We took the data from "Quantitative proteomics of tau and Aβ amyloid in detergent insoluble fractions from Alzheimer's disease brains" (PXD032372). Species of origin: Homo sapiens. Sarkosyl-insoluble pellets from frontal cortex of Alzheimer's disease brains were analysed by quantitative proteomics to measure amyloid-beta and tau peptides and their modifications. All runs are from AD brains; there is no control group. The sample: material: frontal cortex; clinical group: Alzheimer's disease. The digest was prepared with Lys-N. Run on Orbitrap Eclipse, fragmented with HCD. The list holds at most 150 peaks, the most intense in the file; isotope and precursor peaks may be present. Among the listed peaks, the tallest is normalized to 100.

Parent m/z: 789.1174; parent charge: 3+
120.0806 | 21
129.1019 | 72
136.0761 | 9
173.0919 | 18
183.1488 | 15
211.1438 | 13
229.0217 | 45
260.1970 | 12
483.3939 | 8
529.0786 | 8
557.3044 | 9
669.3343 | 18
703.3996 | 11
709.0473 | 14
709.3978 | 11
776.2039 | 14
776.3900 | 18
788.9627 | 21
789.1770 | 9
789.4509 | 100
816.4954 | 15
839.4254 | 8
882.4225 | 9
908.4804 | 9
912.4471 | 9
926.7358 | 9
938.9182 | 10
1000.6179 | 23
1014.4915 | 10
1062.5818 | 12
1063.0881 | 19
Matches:
  KLPIVNEDDELVAIIARTDLK (prob. 90%)
Chemical formula: C105H181N27O34
Calculated monoisotopic mass: 2364.3264 Da
Precursor mass error: +1.7 ppm
Explained intensity: 27%
Source protein: Inosine-5'-monophosphate dehydrogenase 2 (IMPDH2, P12268)
Protein positions: 208-228
Species: Homo sapiens
Precursor neutral mass: 2364.330 Da
Order not shown by the fragments: K1-L2, P3-V12, A13-I14, I15-D19, L20-K21
Peak labels: 129.1019 y1-H2O, 1000.6179 y9, 1063.0881 y19²⁺ iso1, 816.4954 y7, 1062.5818 y19²⁺, 260.1970 y2